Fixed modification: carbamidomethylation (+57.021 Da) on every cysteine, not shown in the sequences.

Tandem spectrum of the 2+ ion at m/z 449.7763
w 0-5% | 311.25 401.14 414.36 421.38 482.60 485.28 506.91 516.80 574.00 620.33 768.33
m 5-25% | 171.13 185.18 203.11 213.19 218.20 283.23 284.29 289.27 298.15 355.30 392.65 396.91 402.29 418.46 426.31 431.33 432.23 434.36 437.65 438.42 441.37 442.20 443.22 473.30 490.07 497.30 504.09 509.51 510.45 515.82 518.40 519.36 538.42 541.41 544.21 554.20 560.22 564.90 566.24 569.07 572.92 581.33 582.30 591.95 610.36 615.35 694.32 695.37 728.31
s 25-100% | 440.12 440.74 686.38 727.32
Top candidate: VLAAAAIGGR - 99%
Modified residues: none; Molecular formula: C39H71N13O11; Theoretical neutral mass: 897.5396 Da; Error: -1.7 ppm; Explained intensity: 31%; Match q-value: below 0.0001; Precursor neutral mass: 897.538 Da; Order not shown by the fragments: V1-L2, G8-R10
Annotation:
686.38 y8
440.74 parent-H2O(2+)
544.21 y6
610.36 b7
473.30 y5
402.29 y4
289.27 y3
213.19 b2
426.31 b5
615.35 y7
497.30 b6
185.18 a2
284.29 b3
355.30 b4

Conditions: The origin of the sample is Magallana gigas. For digestion, trypsin was used. The fragment scans are low resolution (about ±0.5 m/z).